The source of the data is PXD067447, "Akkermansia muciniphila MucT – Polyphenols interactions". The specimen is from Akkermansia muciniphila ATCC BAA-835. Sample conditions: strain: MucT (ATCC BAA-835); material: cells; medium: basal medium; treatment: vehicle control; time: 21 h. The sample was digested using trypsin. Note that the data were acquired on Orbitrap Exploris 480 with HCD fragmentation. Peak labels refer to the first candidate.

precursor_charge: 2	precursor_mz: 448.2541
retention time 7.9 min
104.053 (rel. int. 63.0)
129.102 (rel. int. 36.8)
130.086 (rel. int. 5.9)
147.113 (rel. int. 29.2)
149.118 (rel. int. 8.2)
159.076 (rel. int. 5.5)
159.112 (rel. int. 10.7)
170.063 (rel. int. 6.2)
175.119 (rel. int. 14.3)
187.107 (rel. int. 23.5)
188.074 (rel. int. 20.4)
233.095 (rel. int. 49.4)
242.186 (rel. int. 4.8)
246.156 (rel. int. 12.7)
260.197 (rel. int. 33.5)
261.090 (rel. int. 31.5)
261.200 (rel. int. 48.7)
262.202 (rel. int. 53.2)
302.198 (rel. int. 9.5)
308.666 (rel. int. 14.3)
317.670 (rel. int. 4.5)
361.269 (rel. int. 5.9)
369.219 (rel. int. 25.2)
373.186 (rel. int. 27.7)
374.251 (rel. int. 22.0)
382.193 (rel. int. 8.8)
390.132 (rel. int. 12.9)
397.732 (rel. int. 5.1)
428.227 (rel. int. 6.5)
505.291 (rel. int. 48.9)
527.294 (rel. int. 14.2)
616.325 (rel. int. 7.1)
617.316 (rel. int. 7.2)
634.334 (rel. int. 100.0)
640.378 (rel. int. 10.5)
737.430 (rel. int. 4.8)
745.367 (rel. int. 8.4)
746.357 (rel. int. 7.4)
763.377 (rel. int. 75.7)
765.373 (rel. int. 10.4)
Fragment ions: y1 +K at 147.113; y4 +SHG at 428.227; y5 +V at 527.294; y6 +L at 640.378; y7 +P at 737.430; y8^2+ +G at 397.732; b2 +TG at 159.076; y1-H2O at 129.102; y1-NH3 at 130.086; y2-NH3 at 187.107
Sequences that fit:
1) TGPLVSHGK	90%
PTMs: none | Cleavages seen: 6 of 8 | Species: Akkermansia muciniphila
Probable second peptide in the scan: MEEMKAR, 2+, precursor 447.71. Ions: y1 at 175.119; y2 at 246.156; b2 at 261.090; y3 at 374.251; b3 at 390.132; y4 at 505.291; y5 at 634.334; y6 at 763.377